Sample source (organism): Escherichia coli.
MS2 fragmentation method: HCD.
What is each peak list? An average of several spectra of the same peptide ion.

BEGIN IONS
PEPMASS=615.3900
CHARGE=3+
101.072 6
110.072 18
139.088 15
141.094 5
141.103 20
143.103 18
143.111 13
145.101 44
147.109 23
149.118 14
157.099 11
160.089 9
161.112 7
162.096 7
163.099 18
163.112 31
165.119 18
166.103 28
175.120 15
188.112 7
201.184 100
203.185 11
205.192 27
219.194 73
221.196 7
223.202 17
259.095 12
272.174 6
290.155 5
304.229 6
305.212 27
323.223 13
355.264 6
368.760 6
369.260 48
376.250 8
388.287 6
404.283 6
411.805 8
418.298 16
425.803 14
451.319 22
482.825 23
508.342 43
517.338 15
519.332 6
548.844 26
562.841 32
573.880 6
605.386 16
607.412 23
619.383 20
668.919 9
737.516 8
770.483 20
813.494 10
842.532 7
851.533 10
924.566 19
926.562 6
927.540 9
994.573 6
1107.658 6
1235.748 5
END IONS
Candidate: [+304.2054]-K[+304.2054]INC[+57.0215]LVGK[+304.2054]
Confidence: 99%
Monoisotopic mass: 1843.1482 Da | Matched intensity: 26% | Cleavages seen: 7 of 7 | Protein: Hydroxypyruvate isomerase (hyi, P30147) | Taxon: Escherichia coli | Order not shown by the fragments: none
Peaks accounted for: intact tag = 305.21 | b1++ = 369.26 | b2++ = 425.80 | y1 = 451.32 | b3++ = 482.83 | y2 = 508.34 | b4++ = 562.84 | y3 = 607.41 | b5++ = 619.38 | b6++ = 668.92 | b1 = 737.52 | y6 = 994.57 | y7 = 1107.66